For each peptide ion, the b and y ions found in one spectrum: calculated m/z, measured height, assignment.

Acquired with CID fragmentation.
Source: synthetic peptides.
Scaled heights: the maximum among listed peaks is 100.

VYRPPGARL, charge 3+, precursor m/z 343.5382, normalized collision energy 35
#1 263.139 (I=4) = b2
#2 305.687 (I=5) = y6²⁺
#3 383.738 (I=62) = y7²⁺
#4 416.262 (I=2) = y4
#5 449.256 (I=1) = b8²⁺
#6 465.269 (I=100) = y8²⁺

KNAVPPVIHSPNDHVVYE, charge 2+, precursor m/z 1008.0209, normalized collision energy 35
#1 413.251 (I=15) = b4
#2 646.320 (I=26) = y5
#3 706.425 (I=15) = b7
#4 753.373 (I=11) = y13²⁺
#5 761.346 (I=7) = y6
#6 801.899 (I=19) = y14²⁺
#7 803.428 (I=48) = b15²⁺
#8 819.509 (I=15) = b8
#9 852.963 (I=78) = b16²⁺
#10 875.389 (I=7) = y7
#11 886.952 (I=4) = y16²⁺
#12 934.494 (I=93) = b17²⁺
#13 943.973 (I=33) = y17²⁺
#14 956.568 (I=19) = b9
#15 972.442 (I=19) = y8
#16 1043.600 (I=11) = b10
#17 1059.474 (I=11) = y9
#18 1196.533 (I=19) = y10
#19 1309.617 (I=15) = y11
#20 1369.722 (I=30) = b13
#21 1408.686 (I=4) = y12
#22 1505.738 (I=4) = y13
#23 1506.781 (I=4) = b14
#24 1602.791 (I=100) = y14

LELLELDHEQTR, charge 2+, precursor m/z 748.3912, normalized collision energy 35
#1 243.134 (I=25) = b2
#2 276.167 (I=4) = y2
#3 356.218 (I=32) = b3
#4 404.225 (I=12) = y3
#5 449.723 (I=5) = y7²⁺
#6 469.302 (I=9) = b4
#7 514.244 (I=11) = y8²⁺
#8 533.268 (I=26) = y4
#9 570.786 (I=28) = y9²⁺
#10 598.345 (I=18) = b5
#11 610.812 (I=2) = b10²⁺
#12 627.328 (I=100) = y10²⁺
#13 661.335 (I=2) = b11²⁺
#14 670.327 (I=70) = y5
#15 691.849 (I=24) = y11²⁺
#16 711.429 (I=8) = b6
#17 785.354 (I=70) = y6
#18 826.456 (I=9) = b7
#19 898.438 (I=80) = y7
#20 963.515 (I=12) = b8
#21 1027.480 (I=78) = y8
#22 1092.557 (I=12) = b9
#23 1140.564 (I=25) = y9
#24 1220.616 (I=7) = b10
#25 1253.648 (I=10) = y10
#26 1321.663 (I=5) = b11

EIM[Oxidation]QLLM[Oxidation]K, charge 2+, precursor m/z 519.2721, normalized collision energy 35
#1 147.113 (I=6) = y1
#2 243.134 (I=9) = b2
#3 260.662 (I=3) = y4²⁺
#4 294.148 (I=86) = y2
#5 390.169 (I=10) = b3
#6 398.209 (I=76) = y6²⁺
#7 407.232 (I=100) = y3
#8 454.751 (I=2) = y7²⁺
#9 631.312 (I=14) = b5
#10 648.375 (I=67) = y5
#11 744.396 (I=9) = b6
#12 795.410 (I=34) = y6
#13 891.431 (I=15) = b7

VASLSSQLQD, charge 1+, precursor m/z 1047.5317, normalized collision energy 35
#1 371.229 (I=2) = b4
#2 375.187 (I=5) = y3
#3 458.261 (I=5) = b5
#4 503.246 (I=11) = y4
#5 545.293 (I=2) = b6
#6 590.278 (I=15) = y5
#7 673.352 (I=46) = b7
#8 677.310 (I=17) = y6
#9 786.436 (I=97) = b8
#10 790.394 (I=21) = y7
#11 877.426 (I=35) = y8
#12 914.494 (I=100) = b9
#13 948.463 (I=3) = y9

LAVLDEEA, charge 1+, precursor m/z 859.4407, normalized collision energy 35
#1 284.197 (I=3) = b3
#2 397.281 (I=6) = b4
#3 463.167 (I=3) = y4
#4 512.308 (I=15) = b5
#5 576.251 (I=17) = y5
#6 641.350 (I=36) = b6
#7 675.320 (I=17) = y6
#8 746.357 (I=3) = y7
#9 770.393 (I=100) = b7

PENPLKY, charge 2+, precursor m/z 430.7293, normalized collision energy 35
#1 182.081 (I=58) = y1
#2 227.103 (I=53) = b2
#3 310.176 (I=46) = y2
#4 317.682 (I=3) = y5²⁺
#5 340.192 (I=12) = b6²⁺
#6 341.146 (I=62) = b3
#7 423.260 (I=16) = y3
#8 438.198 (I=8) = b4
#9 520.313 (I=45) = y4
#10 551.282 (I=92) = b5
#11 634.356 (I=100) = y5
#12 679.377 (I=57) = b6
#13 763.398 (I=21) = y6

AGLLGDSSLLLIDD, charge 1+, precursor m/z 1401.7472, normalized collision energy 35
#1 527.282 (I=2) = b6
#2 614.314 (I=3) = b7
#3 701.346 (I=5) = b8
#4 788.440 (I=1) = y7
#5 814.430 (I=15) = b9
#6 875.472 (I=3) = y8
#7 927.515 (I=55) = b10
#8 1040.599 (I=100) = b11
#9 1047.520 (I=3) = y10
#10 1153.683 (I=93) = b12
#11 1160.604 (I=3) = y11
#12 1268.710 (I=41) = b13